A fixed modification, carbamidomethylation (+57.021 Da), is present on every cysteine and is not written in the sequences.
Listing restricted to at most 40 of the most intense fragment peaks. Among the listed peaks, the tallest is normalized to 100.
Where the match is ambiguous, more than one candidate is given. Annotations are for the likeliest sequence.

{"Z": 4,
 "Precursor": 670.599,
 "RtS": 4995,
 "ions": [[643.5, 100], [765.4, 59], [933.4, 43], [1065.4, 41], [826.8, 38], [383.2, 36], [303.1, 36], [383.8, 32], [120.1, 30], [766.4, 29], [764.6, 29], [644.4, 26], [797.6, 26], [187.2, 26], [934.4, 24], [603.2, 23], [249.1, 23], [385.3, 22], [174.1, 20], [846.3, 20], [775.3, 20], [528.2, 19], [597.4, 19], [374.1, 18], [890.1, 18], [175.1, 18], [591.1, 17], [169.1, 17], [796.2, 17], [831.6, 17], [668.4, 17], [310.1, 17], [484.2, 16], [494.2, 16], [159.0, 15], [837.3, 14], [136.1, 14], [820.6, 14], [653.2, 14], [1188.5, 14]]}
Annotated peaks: 174.1 [b1] | 175.1 [y1] | 303.1 [b2] | 374.1 [b3] | 383.2 [y7 2+] | 385.3 [y3] | 484.2 [y4] | 597.4 [y5] | 643.5 [y13 2+] | 653.2 [b6-H2O] | 668.4 [y6] | 765.4 [y7] | 766.4 [y7 isotope] | 890.1 [y18 2+] | 933.4 [y9] | 934.4 [y9 isotope]
Candidate: [+42.0106]-MEAPTVETPPDPSPPSAPAPALVPLR
Probability: 99%
Formula: C120H191N29O38S
Calculated monoisotopic mass: 2678.3626 Da
Backbone bonds with an ion: 12 of 25
Protein: Unconventional prefoldin RPB5 interactor 1 (URI1, O94763)
Location: 1-26
Protein's organism: Homo sapiens

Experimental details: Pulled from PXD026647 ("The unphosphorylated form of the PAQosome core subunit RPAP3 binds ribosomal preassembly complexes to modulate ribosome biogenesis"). Sample organism: Homo sapiens. Protease used: trypsin. Mass spectrometer used: Orbitrap Fusion. Fragment masses are of low resolution, good to about 0.5 m/z.